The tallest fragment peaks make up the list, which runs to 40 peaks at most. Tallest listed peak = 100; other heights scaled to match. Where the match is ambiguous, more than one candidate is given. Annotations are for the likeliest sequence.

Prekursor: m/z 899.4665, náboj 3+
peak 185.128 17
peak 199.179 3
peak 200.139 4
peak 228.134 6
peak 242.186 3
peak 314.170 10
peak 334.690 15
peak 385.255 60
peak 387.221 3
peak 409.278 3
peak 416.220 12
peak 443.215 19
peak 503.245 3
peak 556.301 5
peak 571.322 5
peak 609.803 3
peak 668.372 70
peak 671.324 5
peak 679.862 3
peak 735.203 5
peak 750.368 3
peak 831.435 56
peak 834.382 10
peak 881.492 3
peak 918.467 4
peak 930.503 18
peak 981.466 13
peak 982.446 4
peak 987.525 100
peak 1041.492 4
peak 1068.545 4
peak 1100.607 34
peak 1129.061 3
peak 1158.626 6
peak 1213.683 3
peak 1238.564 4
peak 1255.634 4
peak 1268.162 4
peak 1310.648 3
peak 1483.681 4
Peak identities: y3 +PLR = 385.255, y5 +AD = 571.322, y6 +P = 668.372, y6(2+) = 334.690, y7 +Y = 831.435, y7(2+) = 416.220, y8 +V = 930.503, y9 +G = 987.525, y10 +L = 1100.607, y11 +I = 1213.683, b2 +AL = 185.128, b3 +E = 314.170, b4 +E = 443.215, b5 +L = 556.301, b6 +D = 671.324, b7 +Y = 834.382, b8 +F = 981.466, b13 = 1483.681, b11-18 = 1238.564, internal-LN-28 = 200.139, internal-LN = 228.134
Leading candidate: ALEELDYFTSSLNILGVYPADPLR [99%]
Mods: none | Molecular formula: C124H190N28O39 | Bond coverage: 15 of 23 | Protein: prephenate dehydratase (Pden_1809, A1B312) | Order not fixed by the main ion series: A1-L2, T9-N13, A20-D21, P22-R24

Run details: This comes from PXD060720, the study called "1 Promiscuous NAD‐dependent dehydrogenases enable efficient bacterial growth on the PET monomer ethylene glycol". Derived from Paracoccus denitrificans SD1. The sample: material: cells. The digesting enzyme was trypsin. Spectra from Orbitrap Exploris 480, fragmentation method HCD.